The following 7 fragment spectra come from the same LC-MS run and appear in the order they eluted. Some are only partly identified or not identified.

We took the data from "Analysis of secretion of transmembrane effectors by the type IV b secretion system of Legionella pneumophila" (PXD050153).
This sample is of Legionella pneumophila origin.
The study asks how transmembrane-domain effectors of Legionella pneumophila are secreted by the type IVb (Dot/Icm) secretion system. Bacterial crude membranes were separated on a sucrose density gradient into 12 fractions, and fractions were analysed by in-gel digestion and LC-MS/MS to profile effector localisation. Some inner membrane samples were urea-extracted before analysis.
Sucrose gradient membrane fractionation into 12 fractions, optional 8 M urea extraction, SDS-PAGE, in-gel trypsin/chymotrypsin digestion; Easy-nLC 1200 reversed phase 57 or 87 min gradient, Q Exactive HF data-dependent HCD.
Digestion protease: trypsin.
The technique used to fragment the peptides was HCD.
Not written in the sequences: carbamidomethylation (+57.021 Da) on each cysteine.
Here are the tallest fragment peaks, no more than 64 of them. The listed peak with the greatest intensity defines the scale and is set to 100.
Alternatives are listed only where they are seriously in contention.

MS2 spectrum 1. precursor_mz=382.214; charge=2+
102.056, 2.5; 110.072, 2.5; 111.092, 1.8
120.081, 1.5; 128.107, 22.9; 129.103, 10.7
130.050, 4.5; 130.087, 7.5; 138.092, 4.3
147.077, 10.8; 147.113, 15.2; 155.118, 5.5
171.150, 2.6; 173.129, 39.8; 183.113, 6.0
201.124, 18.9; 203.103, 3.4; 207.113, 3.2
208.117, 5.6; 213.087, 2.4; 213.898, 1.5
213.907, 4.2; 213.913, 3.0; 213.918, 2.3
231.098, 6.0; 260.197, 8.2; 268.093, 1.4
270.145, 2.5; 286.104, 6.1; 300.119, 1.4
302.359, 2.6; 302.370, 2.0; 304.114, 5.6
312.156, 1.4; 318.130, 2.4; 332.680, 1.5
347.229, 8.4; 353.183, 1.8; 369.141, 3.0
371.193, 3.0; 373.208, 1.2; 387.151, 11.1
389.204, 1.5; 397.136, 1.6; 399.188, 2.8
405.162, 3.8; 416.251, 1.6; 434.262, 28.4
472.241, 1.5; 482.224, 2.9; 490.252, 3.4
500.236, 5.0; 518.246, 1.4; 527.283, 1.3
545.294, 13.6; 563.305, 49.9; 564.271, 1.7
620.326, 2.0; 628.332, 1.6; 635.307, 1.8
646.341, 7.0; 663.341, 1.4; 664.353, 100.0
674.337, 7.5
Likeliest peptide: VTESSIK
Probability correct: 98%
Lower-ranked matches: none
Peak annotations:
147.113 → y1
260.197 → y2
347.229 → y3
434.262 → y4
563.305 → y5
664.353 → y6
332.680 → y6++
201.124 → b2
129.103 → y1-H2O
130.087 → y1-NH3
416.251 → y4-H2O
545.294 → y5-H2O
646.341 → y6-H2O
183.113 → b2-H2O
312.156 → b3-H2O
399.188 → b4-H2O
173.129 → a2
373.208 → precursor-H2O++
203.103 → int. TE-CO
213.087 → int. TE-H2O
231.098 → int. TE
286.104 → int. ESS-H2O
300.119 → int. TES-H2O
304.114 → int. ESS
318.130 → int. TES
405.162 → int. TESS
102.056 → E immonium

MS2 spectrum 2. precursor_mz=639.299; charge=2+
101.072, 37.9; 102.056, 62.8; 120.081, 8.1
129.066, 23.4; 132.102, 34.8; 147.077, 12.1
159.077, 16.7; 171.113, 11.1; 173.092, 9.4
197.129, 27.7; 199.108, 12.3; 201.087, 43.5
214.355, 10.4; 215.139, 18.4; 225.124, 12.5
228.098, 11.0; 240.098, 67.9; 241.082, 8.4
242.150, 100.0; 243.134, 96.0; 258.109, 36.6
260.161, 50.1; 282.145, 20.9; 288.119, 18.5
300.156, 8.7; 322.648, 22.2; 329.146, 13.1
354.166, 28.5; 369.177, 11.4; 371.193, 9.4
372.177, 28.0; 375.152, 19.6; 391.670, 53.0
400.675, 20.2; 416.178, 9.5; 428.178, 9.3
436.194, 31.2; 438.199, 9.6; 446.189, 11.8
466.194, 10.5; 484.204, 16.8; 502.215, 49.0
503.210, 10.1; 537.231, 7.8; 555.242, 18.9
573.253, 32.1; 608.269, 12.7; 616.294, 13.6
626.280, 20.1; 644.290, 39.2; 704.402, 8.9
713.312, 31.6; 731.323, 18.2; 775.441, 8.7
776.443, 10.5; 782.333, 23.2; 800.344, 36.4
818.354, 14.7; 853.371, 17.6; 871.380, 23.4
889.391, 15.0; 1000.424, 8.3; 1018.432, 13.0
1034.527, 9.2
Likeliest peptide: not identified

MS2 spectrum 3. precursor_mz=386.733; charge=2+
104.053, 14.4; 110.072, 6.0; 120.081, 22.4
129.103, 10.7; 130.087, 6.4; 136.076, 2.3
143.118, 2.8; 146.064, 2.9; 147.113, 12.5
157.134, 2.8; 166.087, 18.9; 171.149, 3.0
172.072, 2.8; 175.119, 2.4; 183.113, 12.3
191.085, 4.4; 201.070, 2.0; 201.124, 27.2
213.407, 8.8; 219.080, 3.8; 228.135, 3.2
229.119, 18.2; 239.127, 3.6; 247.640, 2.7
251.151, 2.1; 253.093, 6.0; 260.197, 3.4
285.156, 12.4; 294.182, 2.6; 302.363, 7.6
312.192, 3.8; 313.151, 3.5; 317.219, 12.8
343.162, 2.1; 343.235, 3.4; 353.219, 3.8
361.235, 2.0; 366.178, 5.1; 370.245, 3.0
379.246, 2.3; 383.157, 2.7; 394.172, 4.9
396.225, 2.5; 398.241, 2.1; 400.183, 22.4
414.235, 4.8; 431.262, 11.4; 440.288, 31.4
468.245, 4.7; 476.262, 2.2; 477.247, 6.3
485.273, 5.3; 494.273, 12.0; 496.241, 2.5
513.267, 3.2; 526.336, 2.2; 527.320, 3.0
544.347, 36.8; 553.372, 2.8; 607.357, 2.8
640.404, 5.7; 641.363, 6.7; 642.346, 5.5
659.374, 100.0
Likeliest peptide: IDLNGIK
Probability correct: 95%
Lower-ranked matches: none
Peak annotations:
147.113 → y1
260.197 → y2
317.219 → y3
431.262 → y4
544.347 → y5
659.374 → y6
229.119 → b2
513.267 → b5
129.103 → y1-H2O
130.087 → y1-NH3
414.235 → y4-NH3
527.320 → y5-NH3
641.363 → y6-H2O
642.346 → y6-NH3
496.241 → b5-NH3
201.124 → a2
485.273 → a5
172.072 → int. NG
228.135 → int. LN
285.156 → int. LNG
343.162 → int. DLN
398.241 → int. LNGI
400.183 → int. DLNG

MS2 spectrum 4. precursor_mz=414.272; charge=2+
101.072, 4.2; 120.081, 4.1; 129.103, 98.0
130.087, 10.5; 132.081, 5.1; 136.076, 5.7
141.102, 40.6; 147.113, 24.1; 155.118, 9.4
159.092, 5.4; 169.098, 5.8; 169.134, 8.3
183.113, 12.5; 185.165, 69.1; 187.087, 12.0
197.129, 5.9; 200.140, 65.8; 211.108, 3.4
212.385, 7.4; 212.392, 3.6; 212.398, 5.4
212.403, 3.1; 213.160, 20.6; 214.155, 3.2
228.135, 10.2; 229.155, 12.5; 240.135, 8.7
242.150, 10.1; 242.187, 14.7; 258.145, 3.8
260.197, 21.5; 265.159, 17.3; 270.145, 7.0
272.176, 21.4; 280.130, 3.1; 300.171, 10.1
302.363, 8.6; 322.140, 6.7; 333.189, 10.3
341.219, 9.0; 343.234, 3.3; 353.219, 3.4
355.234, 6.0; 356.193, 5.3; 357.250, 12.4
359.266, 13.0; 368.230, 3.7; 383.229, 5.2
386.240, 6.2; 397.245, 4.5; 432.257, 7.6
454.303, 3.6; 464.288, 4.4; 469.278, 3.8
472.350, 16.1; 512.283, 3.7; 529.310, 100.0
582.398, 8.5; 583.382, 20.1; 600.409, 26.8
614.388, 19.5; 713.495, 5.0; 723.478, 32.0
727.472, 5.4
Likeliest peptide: NLQIVLK
Probability correct: 95%
Lower-ranked matches: none
Peak annotations:
147.113 → y1
260.197 → y2
359.266 → y3
472.350 → y4
600.409 → y5
713.495 → y6
357.250 → y6++
228.135 → b2
356.193 → b3
469.278 → b4
129.103 → y1-H2O
130.087 → y1-NH3
242.187 → y2-H2O
583.382 → y5-NH3
211.108 → b2-NH3
200.140 → a2
341.219 → int. QIV
355.234 → int. LQI
454.303 → int. LQIV
101.072 → Q immonium

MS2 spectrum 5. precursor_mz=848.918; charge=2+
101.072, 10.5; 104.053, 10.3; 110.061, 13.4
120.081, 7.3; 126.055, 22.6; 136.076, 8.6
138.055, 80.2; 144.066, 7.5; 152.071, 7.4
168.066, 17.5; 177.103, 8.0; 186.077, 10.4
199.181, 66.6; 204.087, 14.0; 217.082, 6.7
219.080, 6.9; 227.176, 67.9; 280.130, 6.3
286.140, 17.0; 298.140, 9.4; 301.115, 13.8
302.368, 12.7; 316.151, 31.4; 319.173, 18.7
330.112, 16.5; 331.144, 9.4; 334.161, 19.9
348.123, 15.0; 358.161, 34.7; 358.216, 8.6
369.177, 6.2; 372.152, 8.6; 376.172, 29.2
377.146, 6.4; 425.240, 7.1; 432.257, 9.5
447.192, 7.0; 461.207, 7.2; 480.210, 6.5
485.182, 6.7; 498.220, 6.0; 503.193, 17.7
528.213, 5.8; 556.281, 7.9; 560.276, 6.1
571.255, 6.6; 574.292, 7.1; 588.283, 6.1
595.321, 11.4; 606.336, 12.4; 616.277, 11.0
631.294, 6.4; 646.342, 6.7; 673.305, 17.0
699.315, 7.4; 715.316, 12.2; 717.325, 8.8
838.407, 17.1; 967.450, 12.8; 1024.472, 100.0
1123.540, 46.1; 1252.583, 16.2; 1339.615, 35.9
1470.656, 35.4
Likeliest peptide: no peptide assigned

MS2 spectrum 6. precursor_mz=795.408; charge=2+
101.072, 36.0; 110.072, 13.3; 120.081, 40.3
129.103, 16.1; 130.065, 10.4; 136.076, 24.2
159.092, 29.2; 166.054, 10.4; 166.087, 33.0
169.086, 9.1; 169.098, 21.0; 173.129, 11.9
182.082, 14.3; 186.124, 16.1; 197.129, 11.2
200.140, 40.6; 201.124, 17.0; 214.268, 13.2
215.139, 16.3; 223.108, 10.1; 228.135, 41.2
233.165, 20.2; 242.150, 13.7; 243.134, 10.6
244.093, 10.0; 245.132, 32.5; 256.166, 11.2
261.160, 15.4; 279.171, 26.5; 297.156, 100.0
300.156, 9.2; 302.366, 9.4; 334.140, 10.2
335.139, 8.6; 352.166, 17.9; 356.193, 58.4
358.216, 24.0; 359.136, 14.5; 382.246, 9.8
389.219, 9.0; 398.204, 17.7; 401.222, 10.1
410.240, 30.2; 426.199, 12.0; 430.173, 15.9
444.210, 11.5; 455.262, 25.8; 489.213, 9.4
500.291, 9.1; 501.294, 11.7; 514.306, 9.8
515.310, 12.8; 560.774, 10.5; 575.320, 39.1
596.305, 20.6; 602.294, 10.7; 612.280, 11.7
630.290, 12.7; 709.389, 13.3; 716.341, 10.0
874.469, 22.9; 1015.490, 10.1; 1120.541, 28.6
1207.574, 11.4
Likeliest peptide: none found

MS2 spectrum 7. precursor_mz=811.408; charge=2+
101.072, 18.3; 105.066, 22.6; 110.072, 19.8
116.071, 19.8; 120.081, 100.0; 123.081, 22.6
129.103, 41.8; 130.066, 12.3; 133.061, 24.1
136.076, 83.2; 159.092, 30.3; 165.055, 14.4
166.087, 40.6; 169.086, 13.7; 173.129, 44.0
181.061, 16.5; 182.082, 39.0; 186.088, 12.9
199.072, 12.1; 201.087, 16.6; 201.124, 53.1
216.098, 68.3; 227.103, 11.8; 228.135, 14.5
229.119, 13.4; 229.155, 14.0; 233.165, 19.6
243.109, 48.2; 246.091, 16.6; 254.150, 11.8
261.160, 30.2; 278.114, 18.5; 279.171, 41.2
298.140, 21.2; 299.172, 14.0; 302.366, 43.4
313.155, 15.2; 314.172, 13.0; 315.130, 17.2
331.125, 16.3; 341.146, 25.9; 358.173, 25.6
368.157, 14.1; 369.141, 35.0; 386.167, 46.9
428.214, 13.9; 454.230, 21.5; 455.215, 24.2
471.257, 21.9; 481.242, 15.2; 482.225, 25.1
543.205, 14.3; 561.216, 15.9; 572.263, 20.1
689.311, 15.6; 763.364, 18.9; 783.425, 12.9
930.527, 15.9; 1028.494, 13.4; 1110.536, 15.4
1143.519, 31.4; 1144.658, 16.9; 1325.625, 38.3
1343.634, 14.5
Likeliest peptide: no reliable match